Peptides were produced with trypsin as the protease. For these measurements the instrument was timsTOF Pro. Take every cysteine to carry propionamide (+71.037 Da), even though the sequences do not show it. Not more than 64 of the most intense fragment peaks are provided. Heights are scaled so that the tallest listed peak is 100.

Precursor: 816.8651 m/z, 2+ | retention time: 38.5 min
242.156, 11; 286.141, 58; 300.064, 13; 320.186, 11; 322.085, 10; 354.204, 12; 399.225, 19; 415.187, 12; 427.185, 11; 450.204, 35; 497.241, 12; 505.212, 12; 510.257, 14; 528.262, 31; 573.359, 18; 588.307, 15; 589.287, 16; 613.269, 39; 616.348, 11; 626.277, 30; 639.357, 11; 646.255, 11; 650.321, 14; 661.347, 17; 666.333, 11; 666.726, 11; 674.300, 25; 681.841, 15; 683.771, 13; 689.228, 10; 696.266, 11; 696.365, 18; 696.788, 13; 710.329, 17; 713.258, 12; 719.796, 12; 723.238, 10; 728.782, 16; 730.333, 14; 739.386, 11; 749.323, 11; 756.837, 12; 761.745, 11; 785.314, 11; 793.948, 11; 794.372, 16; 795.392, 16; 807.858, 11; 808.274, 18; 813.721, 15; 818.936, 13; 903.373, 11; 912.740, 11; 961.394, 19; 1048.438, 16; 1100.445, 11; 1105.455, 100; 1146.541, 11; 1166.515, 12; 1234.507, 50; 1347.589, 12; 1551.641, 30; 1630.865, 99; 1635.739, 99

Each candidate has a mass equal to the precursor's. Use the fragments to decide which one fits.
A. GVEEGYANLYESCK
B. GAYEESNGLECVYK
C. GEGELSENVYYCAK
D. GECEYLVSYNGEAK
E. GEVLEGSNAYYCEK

E

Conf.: very strong
Labelled peaks:
| m/z | ion |
|---|---|
| 450.204 | y3 |
| 613.269 | y4 |
| 961.394 | y7 |
| 1048.438 | y8 |
| 1105.455 | y9 |
| 1234.507 | y10 |
| 1347.589 | y11 |
| 674.300 | y11²⁺ |
| 286.141 | b3 |
| 399.225 | b4 |
| 528.262 | b5 |
| 510.257 | b5-H2O |
| 1166.515 | b11-NH3 |
| 807.858 | precursor-H2O²⁺ |